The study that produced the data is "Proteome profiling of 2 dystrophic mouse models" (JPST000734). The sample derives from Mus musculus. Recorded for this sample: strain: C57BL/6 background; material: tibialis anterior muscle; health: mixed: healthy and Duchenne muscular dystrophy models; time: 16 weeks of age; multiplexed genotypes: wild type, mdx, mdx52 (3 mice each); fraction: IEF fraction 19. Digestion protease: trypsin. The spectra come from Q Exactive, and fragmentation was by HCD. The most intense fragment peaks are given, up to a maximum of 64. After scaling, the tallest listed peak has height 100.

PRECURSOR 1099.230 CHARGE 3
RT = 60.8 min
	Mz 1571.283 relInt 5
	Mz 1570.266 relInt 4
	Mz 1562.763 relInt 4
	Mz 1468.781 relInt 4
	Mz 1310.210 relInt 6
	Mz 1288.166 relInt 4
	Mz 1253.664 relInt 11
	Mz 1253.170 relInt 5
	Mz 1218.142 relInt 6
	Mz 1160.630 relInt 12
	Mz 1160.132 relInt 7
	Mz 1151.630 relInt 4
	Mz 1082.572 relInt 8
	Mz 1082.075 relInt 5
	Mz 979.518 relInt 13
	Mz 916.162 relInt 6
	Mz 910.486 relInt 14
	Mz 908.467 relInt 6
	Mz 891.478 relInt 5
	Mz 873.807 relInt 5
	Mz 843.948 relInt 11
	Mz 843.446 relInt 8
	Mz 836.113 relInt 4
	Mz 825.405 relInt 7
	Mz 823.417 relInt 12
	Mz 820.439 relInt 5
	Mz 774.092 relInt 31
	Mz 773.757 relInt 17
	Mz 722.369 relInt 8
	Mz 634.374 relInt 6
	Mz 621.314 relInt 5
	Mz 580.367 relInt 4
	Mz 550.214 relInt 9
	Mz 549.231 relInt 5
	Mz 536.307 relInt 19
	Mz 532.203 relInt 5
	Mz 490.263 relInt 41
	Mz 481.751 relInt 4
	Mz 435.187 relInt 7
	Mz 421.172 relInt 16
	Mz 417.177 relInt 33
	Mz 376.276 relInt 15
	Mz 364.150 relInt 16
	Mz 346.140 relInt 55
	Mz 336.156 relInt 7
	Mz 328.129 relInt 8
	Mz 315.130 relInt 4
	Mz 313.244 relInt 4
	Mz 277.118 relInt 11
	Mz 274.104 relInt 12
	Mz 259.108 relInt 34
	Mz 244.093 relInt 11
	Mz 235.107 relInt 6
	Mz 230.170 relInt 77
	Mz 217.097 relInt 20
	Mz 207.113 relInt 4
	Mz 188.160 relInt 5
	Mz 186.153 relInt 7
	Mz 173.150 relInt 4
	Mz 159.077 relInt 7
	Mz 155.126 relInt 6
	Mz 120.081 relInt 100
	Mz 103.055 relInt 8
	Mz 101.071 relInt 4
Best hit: (ac)-SFSADQIADFK(tmt)EAFLLFDRTGEC(cam)K(tmt) (prob. 99%)
Modifications: acetylation on the N-terminus, a TMT 6/10/11-plex tag on K11, carbamidomethylation on C23 and a TMT 6/10/11-plex tag on K24; Molecular formula: C143[13C]8H229N33[15N]2O45S; Calculated monoisotopic mass: 3294.6637 Da; Observed mass: 3294.668 Da
Identified fragments:
imm. Q	101.071
imm. F	120.081
SA internal	159.077
FS-CO internal	207.113
FS-H2O internal	217.097
intact tag	230.170
FS internal	235.107
DQ internal	244.093
b2-H2O	259.108
SAD internal	274.104
b2	277.118
ADQ internal	315.130
a3	336.156
b3-H2O	346.140
b3	364.150
y1	376.276
b4-H2O	417.177
FSAD internal	421.172
b4	435.187
y6-NH3 2+	481.751
y6 2+	490.263
b5-H2O	532.203
y2	536.307
b5	550.214
y8 2+	621.314
FK(tmt)E internal	634.374
y4	722.369
y5	823.417
y12 2+	843.446
y12 2+ isotope	843.948
y6	979.518
y15 2+	1160.132
y15 2+ isotope	1160.630
y17 2+	1253.170
y17 2+ isotope	1253.664